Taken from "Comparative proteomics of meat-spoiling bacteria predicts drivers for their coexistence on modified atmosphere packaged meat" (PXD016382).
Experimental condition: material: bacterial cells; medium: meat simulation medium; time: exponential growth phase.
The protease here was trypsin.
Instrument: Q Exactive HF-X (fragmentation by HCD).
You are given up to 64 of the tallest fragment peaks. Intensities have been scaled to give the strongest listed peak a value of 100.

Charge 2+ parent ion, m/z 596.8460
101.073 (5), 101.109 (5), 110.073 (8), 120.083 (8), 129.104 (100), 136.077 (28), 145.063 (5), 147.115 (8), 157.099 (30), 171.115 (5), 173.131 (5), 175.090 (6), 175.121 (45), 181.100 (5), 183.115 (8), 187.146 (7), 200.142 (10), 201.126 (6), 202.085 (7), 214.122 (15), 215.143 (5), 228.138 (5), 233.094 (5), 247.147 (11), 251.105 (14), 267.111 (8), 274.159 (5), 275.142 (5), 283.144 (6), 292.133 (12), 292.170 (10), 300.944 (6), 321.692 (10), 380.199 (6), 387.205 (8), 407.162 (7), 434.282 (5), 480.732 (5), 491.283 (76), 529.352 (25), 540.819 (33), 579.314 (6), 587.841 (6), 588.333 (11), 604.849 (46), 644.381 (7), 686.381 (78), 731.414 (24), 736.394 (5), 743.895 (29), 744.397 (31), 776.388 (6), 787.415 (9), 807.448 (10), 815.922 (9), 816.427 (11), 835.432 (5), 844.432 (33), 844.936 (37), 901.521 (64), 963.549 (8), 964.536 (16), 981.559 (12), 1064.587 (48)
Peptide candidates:
1) KYGLSDGLLAR 99%
PTMs: none
Monoisotopic mass: 1191.6612 Da
Bonds covered: 6 of 10
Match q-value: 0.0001
Precursor neutral mass: 1191.677 Da
Matched peaks:
y9 901.521
y10 1064.587
y1 175.121
imm. Y 136.077
y5 529.352
y7 731.414
precursor-NH3^2+ 588.333
b2 292.170
y6 644.381
precursor-H2O^2+ 587.841
b2-H2O 274.159
b2-NH3 275.142
a1 101.109